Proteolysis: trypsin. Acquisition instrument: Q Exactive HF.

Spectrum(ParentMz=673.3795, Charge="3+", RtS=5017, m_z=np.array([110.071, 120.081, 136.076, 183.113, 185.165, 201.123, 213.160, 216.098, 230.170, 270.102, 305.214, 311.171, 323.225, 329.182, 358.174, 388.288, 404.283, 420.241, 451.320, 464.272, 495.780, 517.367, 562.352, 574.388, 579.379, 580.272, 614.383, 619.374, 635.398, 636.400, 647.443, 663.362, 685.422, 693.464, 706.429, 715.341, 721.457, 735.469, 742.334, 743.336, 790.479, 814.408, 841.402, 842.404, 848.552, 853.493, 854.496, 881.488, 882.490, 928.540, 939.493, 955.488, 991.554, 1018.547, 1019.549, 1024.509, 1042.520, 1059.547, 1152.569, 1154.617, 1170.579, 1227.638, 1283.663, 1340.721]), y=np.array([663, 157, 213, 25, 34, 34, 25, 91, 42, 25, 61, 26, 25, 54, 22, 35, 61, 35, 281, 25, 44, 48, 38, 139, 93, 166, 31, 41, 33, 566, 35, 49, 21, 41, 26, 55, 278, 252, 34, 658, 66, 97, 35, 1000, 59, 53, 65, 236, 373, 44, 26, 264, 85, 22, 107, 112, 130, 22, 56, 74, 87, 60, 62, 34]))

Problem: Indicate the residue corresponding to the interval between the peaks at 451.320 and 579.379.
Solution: A difference of 128.059 is observed; it matches glutamine (Q), residue mass 128.059.

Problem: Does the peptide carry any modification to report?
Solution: Yes. To report: a TMTpro tag on the N-terminus, carbamidomethylation on C2 and a TMTpro tag on K12.

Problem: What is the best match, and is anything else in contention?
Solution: [TMTpro]-DC[Carbamidomethyl]YVLSQLVGQK[TMTpro]
Match probability: 99%

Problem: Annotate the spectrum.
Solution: 136.076 imm(Y); 183.113 internal-LS-H2O; 185.165 internal-VL-CO; 201.123 internal-LS; 213.160 internal-VL; 216.098 internal-SQ; 305.214 intact tag; 311.171 internal-LSQ-H2O; 329.182 internal-LSQ; 420.241 b1; 451.320 y1; 562.352 y2-NH3; 579.379 y2; 580.272 b2; 619.374 y3-NH3; 636.400 y3; 715.341 a3; 735.469 y4; 743.336 b3; 814.408 a4; 842.404 b4; 848.552 y5; 955.488 b5; 1024.509 b6-H2O; 1042.520 b6; 1152.569 b7-H2O; 1170.579 b7; 1283.663 b8

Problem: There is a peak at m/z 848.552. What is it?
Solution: m/z 848.552 represents y5, namely the last 5 residues (LVGQK), charge 1+.

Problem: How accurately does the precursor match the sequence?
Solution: Expected m/z 673.3794; deviation +0.2 ppm.

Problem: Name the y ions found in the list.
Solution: y1, y2, y3, y4 and y5.